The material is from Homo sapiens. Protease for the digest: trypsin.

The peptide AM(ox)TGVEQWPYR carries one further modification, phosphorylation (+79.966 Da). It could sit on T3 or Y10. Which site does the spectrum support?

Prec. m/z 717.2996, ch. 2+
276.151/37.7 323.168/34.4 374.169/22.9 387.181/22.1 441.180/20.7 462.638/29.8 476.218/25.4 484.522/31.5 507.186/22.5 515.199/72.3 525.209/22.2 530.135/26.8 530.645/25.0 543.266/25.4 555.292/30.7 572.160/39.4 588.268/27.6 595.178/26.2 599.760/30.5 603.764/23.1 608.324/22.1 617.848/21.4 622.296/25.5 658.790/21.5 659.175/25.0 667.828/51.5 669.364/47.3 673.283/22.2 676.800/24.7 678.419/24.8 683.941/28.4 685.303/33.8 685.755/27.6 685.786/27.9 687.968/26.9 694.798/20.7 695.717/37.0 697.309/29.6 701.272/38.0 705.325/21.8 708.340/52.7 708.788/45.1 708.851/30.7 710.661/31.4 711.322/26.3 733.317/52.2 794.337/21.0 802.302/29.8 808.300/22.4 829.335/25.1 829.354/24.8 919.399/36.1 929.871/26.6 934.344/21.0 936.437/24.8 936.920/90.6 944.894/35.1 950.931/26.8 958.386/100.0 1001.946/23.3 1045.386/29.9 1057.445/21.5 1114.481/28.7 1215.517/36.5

The site of modification is Y10; the peptide is AM(ox)TGVEQWPY(ph)R. Modification at Y10 explains y3 at 515.199, b7 at 733.317 and y6 at 958.386; modification at T3 does not.

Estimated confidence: 99%
Marked peaks: y6 = 958.39; y3 = 515.20; b7 = 733.32; p-17^2 = 708.79; y4 = 701.27; y9 = 1215.52; b8 = 919.40; p-64^2 = 685.30; y9-17^2 = 599.76; y8 = 1114.48; b5 = 476.22; y5 = 829.34; a7 = 705.33; y7 = 1057.45